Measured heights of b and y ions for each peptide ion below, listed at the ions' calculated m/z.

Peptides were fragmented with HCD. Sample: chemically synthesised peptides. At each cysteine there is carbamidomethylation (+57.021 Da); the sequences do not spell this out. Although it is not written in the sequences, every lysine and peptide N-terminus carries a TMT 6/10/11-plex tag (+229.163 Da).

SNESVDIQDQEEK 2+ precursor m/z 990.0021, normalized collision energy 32
• 317.20 — 200 = b1
• 376.28 — 599 = y1
• 431.25 — 160 = b2
• 505.32 — 390 = y2
• 560.29 — 430 = b3
• 634.36 — 180 = y3
• 647.32 — 310 = b4
• 746.39 — 290 = b5
• 762.42 — 749 = y4
• 861.42 — 999 = b6
• 877.45 — 240 = y5
• 974.50 — 230 = b7
• 1005.51 — 220 = y6
• 1102.56 — 130 = b8
• 1118.59 — 400 = y7
• 1217.58 — 400 = b9
• 1233.62 — 190 = y8
• 1332.68 — 60 = y9
• 1345.64 — 50 = b10
• 1419.72 — 120 = y10
• 1474.69 — 70 = b11
• 1548.76 — 30 = y11
• 1603.73 — 80 = b12
• 1662.80 — 40 = y12

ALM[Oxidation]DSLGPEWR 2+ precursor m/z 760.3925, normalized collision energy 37
• 175.12 — 450 = y1
• 301.21 — 599 = b1
• 361.20 — 999 = y2
• 414.29 — 320 = b2
• 561.33 — 20 = b3
• 587.29 — 100 = y4
• 644.32 — 180 = y5
• 676.35 — 90 = b4
• 757.40 — 130 = y6
• 763.39 — 120 = b5
• 844.43 — 929 = y7
• 876.47 — 50 = b6
• 933.49 — 80 = b7
• 959.46 — 150 = y8
• 1159.59 — 40 = b9
• 1219.58 — 10 = y10
• 1345.67 — 10 = b10

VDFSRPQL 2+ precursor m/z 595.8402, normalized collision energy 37
• 132.10 — 50 = y1
• 260.16 — 90 = y2
• 329.24 — 360 = b1
• 357.21 — 659 = y3
• 417.74 — 659 = b5^2
• 444.27 — 999 = b2
• 466.26 — 70 = b6^2
• 513.31 — 30 = y4
• 530.29 — 210 = b7^2
• 591.33 — 420 = b3
• 600.35 — 90 = y5
• 678.37 — 330 = b4
• 747.41 — 849 = y6
• 834.47 — 100 = b5
• 862.44 — 410 = y7

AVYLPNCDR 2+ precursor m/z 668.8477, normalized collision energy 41
• 175.12 — 999 = y1
• 290.15 — 100 = y2
• 301.21 — 769 = b1
• 400.28 — 799 = b2
• 450.18 — 90 = y3
• 563.34 — 959 = b3
• 661.27 — 400 = y5
• 676.42 — 430 = b4
• 774.36 — 120 = y6
• 887.52 — 40 = b6
• 937.42 — 190 = y7
• 1036.49 — 120 = y8

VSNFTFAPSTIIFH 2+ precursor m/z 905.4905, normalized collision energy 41
• 156.08 — 999 = y1
• 303.15 — 300 = y2
• 329.24 — 160 = b1
• 416.23 — 20 = y3
• 416.27 — 70 = b2
• 529.31 — 10 = y4
• 530.31 — 180 = b3
• 677.38 — 200 = b4
• 778.43 — 360 = b5
• 925.50 — 300 = b6
• 996.54 — 400 = b7
• 1180.62 — 20 = b9
• 1281.67 — 20 = b10

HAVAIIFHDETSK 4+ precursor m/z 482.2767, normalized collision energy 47
• 184.12 — 210 = b1^2
• 219.64 — 70 = b2^2
• 269.17 — 50 = b3^2
• 304.69 — 50 = b4^2
• 367.23 — 999 = b1
• 376.28 — 170 = y1
• 438.27 — 629 = b2
• 463.31 — 200 = y2
• 473.25 — 70 = y6^2
• 537.33 — 160 = b3
• 564.36 — 150 = y3
• 608.37 — 160 = b4
• 693.40 — 130 = y4
• 721.46 — 50 = b5
• 808.42 — 170 = y5
• 945.48 — 20 = y6

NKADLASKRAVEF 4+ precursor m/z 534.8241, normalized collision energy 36
• 166.09 — 130 = y1
• 295.13 — 20 = y2
• 344.21 — 50 = b1
• 351.24 — 110 = b2^2
• 386.76 — 50 = b3^2
• 444.27 — 999 = b4^2
• 489.80 — 30 = y6^2
• 500.81 — 230 = b5^2
• 505.99 — 110 = b8^3
• 533.32 — 20 = y7^2
• 536.33 — 100 = b6^2
• 558.02 — 10 = b9^3
• 568.83 — 20 = y8^2
• 579.85 — 10 = b7^2
• 598.36 — 60 = y12^3
• 625.38 — 619 = y9^2
• 657.74 — 20 = b12^3
• 682.89 — 40 = y10^2
• 718.41 — 60 = y11^2

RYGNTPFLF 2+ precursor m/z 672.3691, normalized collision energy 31
• 166.09 — 80 = y1
• 279.17 — 120 = y2
• 360.70 — 20 = b4^2
• 386.27 — 40 = b1
• 411.23 — 120 = b5^2
• 459.75 — 110 = b6^2
• 523.29 — 80 = y4
• 533.29 — 999 = b7^2
• 589.83 — 719 = b8^2
• 606.36 — 20 = b3
• 720.40 — 60 = b4
• 821.45 — 160 = b5
• 1065.57 — 340 = b7
• 1178.65 — 50 = b8